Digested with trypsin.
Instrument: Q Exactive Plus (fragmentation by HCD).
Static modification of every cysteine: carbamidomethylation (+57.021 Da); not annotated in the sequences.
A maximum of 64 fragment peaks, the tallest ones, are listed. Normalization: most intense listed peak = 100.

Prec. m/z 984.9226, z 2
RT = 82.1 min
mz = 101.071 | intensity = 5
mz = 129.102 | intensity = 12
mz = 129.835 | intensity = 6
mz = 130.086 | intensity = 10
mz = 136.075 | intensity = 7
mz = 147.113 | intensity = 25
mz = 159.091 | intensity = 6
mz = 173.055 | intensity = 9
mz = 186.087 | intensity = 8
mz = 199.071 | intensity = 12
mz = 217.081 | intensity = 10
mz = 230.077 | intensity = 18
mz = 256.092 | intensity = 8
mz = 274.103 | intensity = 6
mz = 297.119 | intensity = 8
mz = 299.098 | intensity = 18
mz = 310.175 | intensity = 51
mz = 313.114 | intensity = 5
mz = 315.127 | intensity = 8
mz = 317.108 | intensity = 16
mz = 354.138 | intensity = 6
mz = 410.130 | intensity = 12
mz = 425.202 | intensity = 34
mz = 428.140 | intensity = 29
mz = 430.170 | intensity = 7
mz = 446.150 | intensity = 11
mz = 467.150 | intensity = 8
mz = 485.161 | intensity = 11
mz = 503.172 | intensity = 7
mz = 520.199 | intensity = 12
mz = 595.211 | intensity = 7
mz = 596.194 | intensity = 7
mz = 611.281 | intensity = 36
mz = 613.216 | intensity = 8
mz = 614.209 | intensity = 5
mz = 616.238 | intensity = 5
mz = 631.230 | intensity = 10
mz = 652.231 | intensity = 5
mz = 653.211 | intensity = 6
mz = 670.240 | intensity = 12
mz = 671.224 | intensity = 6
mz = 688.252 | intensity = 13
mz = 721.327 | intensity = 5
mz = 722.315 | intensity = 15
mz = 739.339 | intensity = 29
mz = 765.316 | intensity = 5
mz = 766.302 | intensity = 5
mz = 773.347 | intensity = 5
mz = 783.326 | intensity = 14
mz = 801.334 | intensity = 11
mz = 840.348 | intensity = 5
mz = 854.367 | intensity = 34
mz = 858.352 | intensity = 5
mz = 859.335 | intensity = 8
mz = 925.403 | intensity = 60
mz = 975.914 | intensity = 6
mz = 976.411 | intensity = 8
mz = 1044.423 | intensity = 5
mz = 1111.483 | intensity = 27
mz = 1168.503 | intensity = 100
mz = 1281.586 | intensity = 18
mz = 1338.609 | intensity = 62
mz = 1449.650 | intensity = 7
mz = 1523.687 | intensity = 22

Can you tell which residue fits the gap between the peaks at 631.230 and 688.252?
Observed 57.022, residue mass 57.021, matched to glycine (G).

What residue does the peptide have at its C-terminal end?
K, that is, lysine.

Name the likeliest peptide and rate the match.
DGGSEGQGLGWADQWDYK (secure, 99%)

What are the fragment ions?
y1 at 147.113; y2 at 310.175; y3 at 425.202; y4 at 611.281; y5 at 739.339; y6 at 854.367; y7 at 925.403; y8 at 1111.483; y9 at 1168.503; y10 at 1281.586; y11 at 1338.609; y13 at 1523.687; b2 at 173.055; b3 at 230.077; b4 at 317.108; b5 at 446.150; b6 at 503.172; b7 at 631.230; b8 at 688.252; b9 at 801.334; b10 at 858.352; y1-H2O at 129.102; y1-NH3 at 130.086; y5-H2O at 721.327; y5-NH3 at 722.315; y12-NH3 at 1449.650; b4-H2O at 299.098; b5-H2O at 428.140; b6-H2O at 485.161; b7-H2O at 613.216; b7-NH3 at 614.209; b8-H2O at 670.240; b8-NH3 at 671.224; b9-H2O at 783.326; b10-H2O at 840.348; precursor-H2O++ at 975.914; precursor-NH3++ at 976.411; internal GQ at 186.087; internal SE-H2O at 199.071; internal SE at 217.081; internal GSE-H2O at 256.092; internal GSE at 274.103; internal EGQ-H2O at 297.119; internal EGQ at 315.127; internal DQW at 430.170; Imm-Q at 101.071; Imm-Y at 136.075; Imm-W at 159.091